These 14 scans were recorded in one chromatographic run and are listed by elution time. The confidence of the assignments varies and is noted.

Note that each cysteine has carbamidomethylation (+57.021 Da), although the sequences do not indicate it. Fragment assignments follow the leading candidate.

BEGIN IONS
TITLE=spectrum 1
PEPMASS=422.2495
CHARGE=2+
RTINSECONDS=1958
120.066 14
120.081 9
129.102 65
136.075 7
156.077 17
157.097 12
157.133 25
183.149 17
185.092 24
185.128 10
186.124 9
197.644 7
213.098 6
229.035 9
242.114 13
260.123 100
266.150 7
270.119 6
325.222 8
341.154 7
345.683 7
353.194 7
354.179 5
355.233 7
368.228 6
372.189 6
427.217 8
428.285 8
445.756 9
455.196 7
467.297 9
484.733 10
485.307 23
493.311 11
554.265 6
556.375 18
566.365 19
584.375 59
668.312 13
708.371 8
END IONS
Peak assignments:
260.123: y3
584.375: b6
485.307: b5
566.365: b6-H2O
242.114: y3-H2O
467.297: b5-H2O
428.285: b4
355.233: int(VVGV)
Peptide call: KTVVGVPSG
P(correct): 0.90
Other contenders: none close
Cleavages seen: 3 of 8 | From protein: Zinc finger C2HC domain-containing protein 1A (ZC2HC1A, Q96GY0) | Taxon: Homo sapiens | Stretches of unproven order: K1-V4, P7-G9

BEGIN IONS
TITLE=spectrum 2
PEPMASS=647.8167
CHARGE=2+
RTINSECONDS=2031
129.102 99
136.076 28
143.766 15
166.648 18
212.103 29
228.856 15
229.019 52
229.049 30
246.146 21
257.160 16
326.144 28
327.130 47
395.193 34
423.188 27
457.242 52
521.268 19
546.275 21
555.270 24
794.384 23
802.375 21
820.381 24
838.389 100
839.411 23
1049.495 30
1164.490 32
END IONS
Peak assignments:
838.389: b7
457.242: y4
1049.495: b9
136.076: imm. Y
326.144: int(PNN)
820.381: b7-H2O
246.146: y2
521.268: b4
257.160: b2
Peptide call: KQTYSTEPNNL
P(correct): 0.90
Other contenders: none close
Cleavages seen: 4 of 10 | From protein: Large ribosomal subunit protein eL28 (RPL28, P46779) | Taxon: Homo sapiens | Stretches of unproven order: K1-Q2, T3-Y4, S5-E7, P8-N9, N10-L11

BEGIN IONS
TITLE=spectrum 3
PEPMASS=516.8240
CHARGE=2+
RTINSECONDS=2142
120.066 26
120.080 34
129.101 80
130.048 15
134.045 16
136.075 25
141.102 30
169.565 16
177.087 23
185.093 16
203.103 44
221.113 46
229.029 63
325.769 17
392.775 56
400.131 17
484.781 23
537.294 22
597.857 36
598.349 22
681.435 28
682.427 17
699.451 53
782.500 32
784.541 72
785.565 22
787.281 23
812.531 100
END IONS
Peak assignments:
812.531: b7
784.541: a7
699.451: b6
221.113: y2
203.103: y2-H2O
681.435: b6-H2O
120.066: y1
682.427: b6-NH3
Peptide call: KRLLTSITT
P(correct): 0.90
Other contenders: none close
Cleavages seen: 3 of 8 | From protein: Anillin (ANLN, Q9NQW6) | Taxon: Homo sapiens | Stretches of unproven order: K1-S6

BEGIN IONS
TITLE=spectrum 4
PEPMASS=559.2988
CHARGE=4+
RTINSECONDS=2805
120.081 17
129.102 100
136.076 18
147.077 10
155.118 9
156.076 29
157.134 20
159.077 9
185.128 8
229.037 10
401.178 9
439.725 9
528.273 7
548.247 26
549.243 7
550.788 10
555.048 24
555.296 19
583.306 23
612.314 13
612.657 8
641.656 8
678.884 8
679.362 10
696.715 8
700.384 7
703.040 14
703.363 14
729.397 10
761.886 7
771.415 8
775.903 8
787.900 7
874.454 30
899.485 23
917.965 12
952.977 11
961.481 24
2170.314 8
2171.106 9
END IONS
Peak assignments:
874.454: y16++
156.076: y1
548.247: y5
961.481: y18++
555.048: p-NH3++++
583.306: y16+++
157.134: int(AI-CO)
555.296: p-NH3++++ 13C
120.081: imm. F
612.314: y17+++
917.965: y17++
952.977: y18-NH3++
729.397: b14++
401.178: y4
159.077: int(TG)
439.725: y8++
185.128: int(AI)
678.884: b13++
771.415: b15-NH3++
Peptide call: KAISSPTVSRLTDTTKFTGSH
P(correct): 0.90
Other contenders: none close
Cleavages seen: 8 of 20 | From protein: Tubulin polymerization-promoting protein (TPPP, O94811) | Taxon: Homo sapiens | Stretches of unproven order: K1-I3, P6-D13, T15-K16, T18-S20

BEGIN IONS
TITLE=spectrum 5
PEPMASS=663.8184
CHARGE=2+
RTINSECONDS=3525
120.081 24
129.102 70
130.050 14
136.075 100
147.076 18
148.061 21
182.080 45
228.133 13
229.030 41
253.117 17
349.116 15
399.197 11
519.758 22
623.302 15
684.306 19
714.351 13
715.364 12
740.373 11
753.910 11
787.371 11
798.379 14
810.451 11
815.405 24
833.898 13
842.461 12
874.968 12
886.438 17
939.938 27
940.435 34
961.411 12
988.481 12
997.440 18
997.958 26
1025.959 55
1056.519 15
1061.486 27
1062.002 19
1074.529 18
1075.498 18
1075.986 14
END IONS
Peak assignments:
136.075: imm. Y
182.080: y1
815.405: b7
1074.529: b10
253.117: y2
886.438: b8
1056.519: b10-H2O
798.379: b7-NH3
714.351: b6
399.197: b7-H2O++
Peptide call: KGWQDVTATSAY
P(correct): 0.90
Other contenders: none close
Cleavages seen: 5 of 11 | From protein: Tumor protein D52 (TPD52, P55327) | Taxon: Homo sapiens | Stretches of unproven order: K1-V6, T9-S10

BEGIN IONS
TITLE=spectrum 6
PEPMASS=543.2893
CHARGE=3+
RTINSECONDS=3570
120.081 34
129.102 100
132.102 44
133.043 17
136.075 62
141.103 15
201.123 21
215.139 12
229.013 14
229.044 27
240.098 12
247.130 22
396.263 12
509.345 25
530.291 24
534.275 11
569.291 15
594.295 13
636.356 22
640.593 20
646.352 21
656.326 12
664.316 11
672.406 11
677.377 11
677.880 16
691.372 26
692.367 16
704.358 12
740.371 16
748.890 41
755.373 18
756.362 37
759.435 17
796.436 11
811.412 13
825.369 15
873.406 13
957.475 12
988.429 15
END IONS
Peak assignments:
136.075: imm. Y
132.102: y1
748.890: b13++
691.372: b12++
509.345: b5
530.291: b9++
247.130: y2
133.043: imm. C(cam)
740.371: b13-NH3++
569.291: y5
396.263: b4
796.436: y7
672.406: b6
Peptide call: KGPLLYCARPPQDL
P(correct): 0.99
Other contenders: none close
Cleavages seen: 7 of 13 | From protein: Leucine-rich repeat-containing protein 47 (LRRC47, Q8N1G4) | Taxon: Homo sapiens | Stretches of unproven order: K1-L4, A8-R9, P10-Q12

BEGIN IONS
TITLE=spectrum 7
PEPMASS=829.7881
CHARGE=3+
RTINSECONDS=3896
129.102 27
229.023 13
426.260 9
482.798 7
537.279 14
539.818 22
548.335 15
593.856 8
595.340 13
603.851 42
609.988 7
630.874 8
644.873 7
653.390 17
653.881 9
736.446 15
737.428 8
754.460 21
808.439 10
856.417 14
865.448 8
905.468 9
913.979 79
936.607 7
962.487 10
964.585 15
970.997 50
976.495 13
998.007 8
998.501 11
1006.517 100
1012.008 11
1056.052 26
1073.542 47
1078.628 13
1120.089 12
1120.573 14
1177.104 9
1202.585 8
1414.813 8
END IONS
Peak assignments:
1073.542: y10
537.279: y10++
976.495: y9
1202.585: y11
1414.813: b13
593.856: b11++
Peptide call: KTLTGKTITLEVEPSDTIENVKA
P(correct): 0.60
Other contenders: none close

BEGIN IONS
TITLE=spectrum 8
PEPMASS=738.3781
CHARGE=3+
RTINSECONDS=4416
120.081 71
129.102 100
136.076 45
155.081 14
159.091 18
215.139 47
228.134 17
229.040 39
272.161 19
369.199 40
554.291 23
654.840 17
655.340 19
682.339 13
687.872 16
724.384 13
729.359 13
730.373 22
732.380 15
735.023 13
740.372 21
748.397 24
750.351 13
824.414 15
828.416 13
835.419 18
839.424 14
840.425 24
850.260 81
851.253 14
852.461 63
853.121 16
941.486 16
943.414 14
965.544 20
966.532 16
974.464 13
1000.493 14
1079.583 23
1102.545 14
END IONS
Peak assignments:
120.081: imm. F
852.461: b9
215.139: y2
840.425: y8-H2O
554.291: b6
1079.583: b11
730.373: y7
965.544: b10
272.161: y3
835.419: b9-NH3
732.380: p-H2O+++
729.359: y13-NH3++
Peptide call: KGDGPVQGIINFEQKESNGPV
P(correct): 0.90
Other contenders: none close
Cleavages seen: 7 of 20 | From protein: Superoxide dismutase [Cu-Zn] (SOD1, P00441) | Taxon: Homo sapiens | Stretches of unproven order: K1-V6, Q7-I9, F12-Q14, K15-N18, P20-V21

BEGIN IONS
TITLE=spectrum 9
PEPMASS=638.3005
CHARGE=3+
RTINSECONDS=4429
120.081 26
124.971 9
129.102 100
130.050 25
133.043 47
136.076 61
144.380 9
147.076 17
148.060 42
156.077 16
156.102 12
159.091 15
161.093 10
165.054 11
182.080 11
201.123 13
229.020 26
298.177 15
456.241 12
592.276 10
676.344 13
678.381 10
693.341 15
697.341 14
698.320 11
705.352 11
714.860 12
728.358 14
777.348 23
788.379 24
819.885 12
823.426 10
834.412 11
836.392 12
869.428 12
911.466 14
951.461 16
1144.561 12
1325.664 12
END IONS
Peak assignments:
136.076: imm. Y
133.043: imm. C(cam)
148.060: y1
120.081: imm. F
130.050: y1-H2O
777.348: b13++
951.461: y8
697.341: b12++
676.344: y5
698.320: b6
823.426: y6
Peptide call: KEGYYGYTGAFRCLVE
P(correct): 0.90
Other contenders: none close
Cleavages seen: 7 of 15 | From protein: Serotransferrin (TF, P02787) | Taxon: Homo sapiens | Stretches of unproven order: K1-G6, Y7-T8, G9-A10, L14-V15

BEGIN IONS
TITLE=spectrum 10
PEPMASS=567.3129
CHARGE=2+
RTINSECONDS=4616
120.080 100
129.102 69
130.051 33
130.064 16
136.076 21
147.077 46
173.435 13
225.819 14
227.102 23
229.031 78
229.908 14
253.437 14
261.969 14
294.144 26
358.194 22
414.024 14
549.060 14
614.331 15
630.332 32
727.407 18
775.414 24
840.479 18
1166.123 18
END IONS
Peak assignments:
120.080: imm. F
147.077: y1
130.051: y1-NH3
294.144: y2
840.479: b8
727.407: b7
Peptide call: KVDEAIALFQ
P(correct): 0.90
Other contenders: none close
Cleavages seen: 3 of 9 | From protein: Valine--tRNA ligase (VARS1, P26640) | Taxon: Homo sapiens | Stretches of unproven order: K1-A7

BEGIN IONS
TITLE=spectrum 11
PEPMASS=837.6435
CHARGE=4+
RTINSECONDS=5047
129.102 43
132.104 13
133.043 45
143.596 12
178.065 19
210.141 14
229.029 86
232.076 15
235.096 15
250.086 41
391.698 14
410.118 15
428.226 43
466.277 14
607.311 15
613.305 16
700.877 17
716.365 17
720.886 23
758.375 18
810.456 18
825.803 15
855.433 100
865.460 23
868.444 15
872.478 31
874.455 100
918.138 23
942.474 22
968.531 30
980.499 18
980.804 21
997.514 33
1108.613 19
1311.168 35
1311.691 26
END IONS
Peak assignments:
874.455: b23+++
133.043: imm. C(cam)
250.086: y2
1311.168: b23++
918.138: b24+++
810.456: b7-NH3
700.877: b12++
232.076: y2-H2O
410.118: y3
466.277: b4
Peptide call: KSLHTLFGDKLCTVATLRETYGEMADCCA
P(correct): 0.60
Other contenders: none close

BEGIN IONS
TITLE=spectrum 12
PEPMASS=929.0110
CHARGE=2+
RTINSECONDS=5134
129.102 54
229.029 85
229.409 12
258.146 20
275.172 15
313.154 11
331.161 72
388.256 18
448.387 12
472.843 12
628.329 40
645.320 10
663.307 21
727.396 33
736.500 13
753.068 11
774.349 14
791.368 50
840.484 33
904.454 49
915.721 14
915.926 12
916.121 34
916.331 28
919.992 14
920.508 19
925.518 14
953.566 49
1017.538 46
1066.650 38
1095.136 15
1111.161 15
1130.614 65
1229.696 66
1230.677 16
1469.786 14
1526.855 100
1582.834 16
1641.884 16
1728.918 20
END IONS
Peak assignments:
1526.855: y13
331.161: b3
1229.696: y10
1130.614: y9
129.102: y1-H2O
791.368: y6
904.454: y7
953.566: b9
1017.538: y8
628.329: b6
1066.650: b10
727.396: b7
840.484: b8
663.307: y5
258.146: y2-NH3
1728.918: y15
920.508: p-NH3++
388.256: y3
1582.834: b14
1641.884: y14
275.172: y2
919.992: p-H2O++
1469.786: b13
774.349: y6-NH3
313.154: b3-H2O
Peptide call: KSDPSIVLLLQCDIQK
P(correct): 0.99
Other contenders: none close
Cleavages seen: 11 of 15 | From protein: Visinin-like protein 1 (VSNL1, P62760) | Taxon: Homo sapiens | Stretches of unproven order: P4-I6, C12-D13, Q15-K16

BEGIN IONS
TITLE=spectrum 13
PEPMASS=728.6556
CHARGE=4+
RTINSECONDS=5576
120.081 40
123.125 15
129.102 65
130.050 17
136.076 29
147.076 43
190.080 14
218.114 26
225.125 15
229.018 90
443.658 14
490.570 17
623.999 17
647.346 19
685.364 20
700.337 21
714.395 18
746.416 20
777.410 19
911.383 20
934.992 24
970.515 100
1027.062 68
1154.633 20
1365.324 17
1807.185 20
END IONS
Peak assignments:
970.515: b19++
1027.062: b20++
129.102: b2++
147.076: y1
218.114: y2
934.992: b18++
746.416: y8
1154.633: b23++
647.346: b19+++
130.050: y1-NH3
Peptide call: KKPM(ox)VVLGSSALQRNDGAAILAAVSSIAQ
P(correct): 0.90
Other contenders: none close
Cleavages seen: 8 of 28 | From protein: NADH-ubiquinone oxidoreductase 75 kDa subunit, mitochondrial (NDUFS1, P28331) | Taxon: Homo sapiens | Stretches of unproven order: P3-A18, V24-I27

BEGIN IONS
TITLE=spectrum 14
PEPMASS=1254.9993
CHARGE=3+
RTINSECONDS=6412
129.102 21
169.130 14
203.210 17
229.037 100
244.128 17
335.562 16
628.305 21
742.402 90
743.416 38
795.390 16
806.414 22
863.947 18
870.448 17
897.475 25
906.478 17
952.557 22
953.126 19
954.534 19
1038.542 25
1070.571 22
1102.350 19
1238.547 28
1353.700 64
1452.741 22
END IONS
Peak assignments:
742.402: b8
1353.700: y12
897.475: b18-H2O++
952.557: b10
1452.741: y13
806.414: b16++
906.478: b18++
244.128: int(VGS)
Peptide call: KVGSAADIPINISETDLSLLTATVVPPSGREEPCLL
P(correct): 0.60
Other contenders: none close

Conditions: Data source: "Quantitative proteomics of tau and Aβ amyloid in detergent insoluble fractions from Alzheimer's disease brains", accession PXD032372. Sample from Homo sapiens. Sample details: material: frontal cortex; clinical group: Alzheimer's disease. The proteins were cleaved with Lys-N. Peptides were fragmented with HCD and the spectra were recorded on Orbitrap Eclipse.